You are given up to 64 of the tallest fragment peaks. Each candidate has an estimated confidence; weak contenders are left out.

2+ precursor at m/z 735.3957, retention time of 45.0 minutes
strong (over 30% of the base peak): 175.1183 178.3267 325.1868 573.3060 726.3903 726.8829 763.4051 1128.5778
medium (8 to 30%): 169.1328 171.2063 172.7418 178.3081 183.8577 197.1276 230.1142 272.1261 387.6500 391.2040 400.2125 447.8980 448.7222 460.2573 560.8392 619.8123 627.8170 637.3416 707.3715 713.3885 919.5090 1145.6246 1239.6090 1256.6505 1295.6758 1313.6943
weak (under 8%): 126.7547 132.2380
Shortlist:
  PVQPERPTGIYGR (medium, 80%)
  none of these (very low, 20%)
Measured neutral mass: 1468.777 Da
Peak assignments: 169.1328 -> a2 | 175.1183 -> y1 | 197.1276 -> b2 | 325.1868 -> b3 | 460.2573 -> y8^2+ | 573.3060 -> y10^2+ | 637.3416 -> y11^2+ | 707.3715 -> b6 | 726.3903 -> p-H2O^2+ | 726.8829 -> p-NH3^2+ | 763.4051 -> y7 | 919.5090 -> y8 | 1128.5778 -> y10-NH3 | 1256.6505 -> y11-NH3 | 1295.6758 -> b12

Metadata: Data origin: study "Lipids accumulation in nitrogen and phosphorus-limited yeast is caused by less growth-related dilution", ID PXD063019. The study covers Yarrowia lipolytica and Rhodotorula toruloides. Sample details: strain: IFO0880; material: cells; method: label-free data-dependent acquisition, Orbitrap Fusion Lumos. Enzyme used for proteolysis: trypsin. The fragments were produced by HCD.